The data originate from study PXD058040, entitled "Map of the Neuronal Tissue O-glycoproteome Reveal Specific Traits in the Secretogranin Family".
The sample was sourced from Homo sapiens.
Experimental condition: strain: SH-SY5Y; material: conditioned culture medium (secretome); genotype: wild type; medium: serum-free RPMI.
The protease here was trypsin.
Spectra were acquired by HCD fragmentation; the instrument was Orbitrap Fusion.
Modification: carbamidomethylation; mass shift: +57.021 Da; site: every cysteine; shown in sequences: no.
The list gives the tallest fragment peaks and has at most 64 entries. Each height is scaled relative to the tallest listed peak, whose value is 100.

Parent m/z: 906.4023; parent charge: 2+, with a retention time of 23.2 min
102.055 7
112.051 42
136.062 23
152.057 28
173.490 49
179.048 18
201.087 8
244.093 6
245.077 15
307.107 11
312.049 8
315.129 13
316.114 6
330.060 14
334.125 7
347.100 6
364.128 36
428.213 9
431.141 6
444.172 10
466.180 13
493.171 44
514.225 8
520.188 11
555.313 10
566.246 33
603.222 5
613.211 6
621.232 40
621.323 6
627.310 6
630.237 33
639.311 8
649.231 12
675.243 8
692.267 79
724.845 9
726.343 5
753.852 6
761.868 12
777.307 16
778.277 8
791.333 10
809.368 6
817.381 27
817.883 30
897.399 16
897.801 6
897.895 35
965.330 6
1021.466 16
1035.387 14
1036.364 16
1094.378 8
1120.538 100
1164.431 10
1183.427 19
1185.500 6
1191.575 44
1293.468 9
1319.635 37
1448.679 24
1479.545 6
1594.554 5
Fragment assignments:
* 102.055 = E immonium
* 179.048 = y1+
* 201.087 = int(EA)
* 244.093 = b2+
* 307.107 = y2+
* 315.129 = b3+
* 347.100 = y3-NH3+
* 364.128 = y3+
* 428.213 = b4+
* 493.171 = y4+
* 603.222 = y5-H2O+
* 621.232 = y5+
* 627.310 = b6+
* 675.243 = y6-NH3+
* 692.267 = y6+
* 724.845 = b14++
* 791.333 = y7+
* 817.381 = b16++
* 817.883 = b16++ isotope
* 897.399 = p-H2O++
* 897.895 = p-NH3++
* 1021.466 = b10+
* 1120.538 = b11+
* 1185.500 = y11+
* 1191.575 = b12+
* 1319.635 = b13+
* 1448.679 = b14+
Proposed peptide: NEAIQAAHDAVAQEGQC 0.99
Modified residues: only the fixed ones
Molecular formula: C72H114N24O29S
Calculated monoisotopic mass: 1810.7904 Da
Precursor mass error: -0.2 ppm
Cleavages seen: 11 of 16
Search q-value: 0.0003
Protein match: Ubiquitin carboxyl-terminal hydrolase isozyme L1 (UCHL1, P09936)
Position in protein: 136-152
Taxon: Homo sapiens
Precursor neutral mass: 1810.790 Da
Peptide ends: one end was not made by the enzyme
Order taken from the database: N1-E2, Q5-A6, A7-A10